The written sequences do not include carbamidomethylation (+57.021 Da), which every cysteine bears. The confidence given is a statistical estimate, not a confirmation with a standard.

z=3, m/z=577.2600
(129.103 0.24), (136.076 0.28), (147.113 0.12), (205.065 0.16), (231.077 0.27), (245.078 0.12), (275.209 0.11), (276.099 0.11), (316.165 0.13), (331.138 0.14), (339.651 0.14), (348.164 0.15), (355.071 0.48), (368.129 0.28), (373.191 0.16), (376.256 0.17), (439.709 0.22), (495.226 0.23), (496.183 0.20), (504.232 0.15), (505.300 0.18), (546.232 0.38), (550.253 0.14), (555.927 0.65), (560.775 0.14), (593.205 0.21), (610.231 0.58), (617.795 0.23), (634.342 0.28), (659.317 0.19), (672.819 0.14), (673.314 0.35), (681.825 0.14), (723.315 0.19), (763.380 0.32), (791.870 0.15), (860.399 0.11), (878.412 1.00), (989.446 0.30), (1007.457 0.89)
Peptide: M(+15.99)GYQNIEDEEETKK (prob. 99%)
Mods: oxidation on M1; Theoretical neutral mass: 1728.7512 Da; Mass error: +4.0 ppm; Share of listed intensity explained: 85%; Residues the ladder does not order: none
Fragment matches:
129.103 → y1-18
136.076 → imm Y
147.113 → y1
205.065 → b2
245.078 → ED internal
275.209 → y2
368.129 → b3
373.191 → y6-18^2+
376.256 → y3
439.709 → y7^2+
495.226 → y8-18^2+
496.183 → b4
504.232 → y8^2+
505.300 → y4
546.232 → b5-64
555.927 → precursor-64^3+
560.775 → y9^2+
593.205 → b5-17
610.231 → b5
617.795 → y10^2+
634.342 → y5
659.317 → b6-64
672.819 → y11-18^2+
673.314 → y11-17^2+
681.825 → y11^2+
723.315 → b6
763.380 → y6
791.870 → y13^2+
860.399 → y7-18
878.412 → y7
989.446 → y8-18
1007.457 → y8

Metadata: Organism of origin: Homo sapiens. Fragmentation technique: HCD.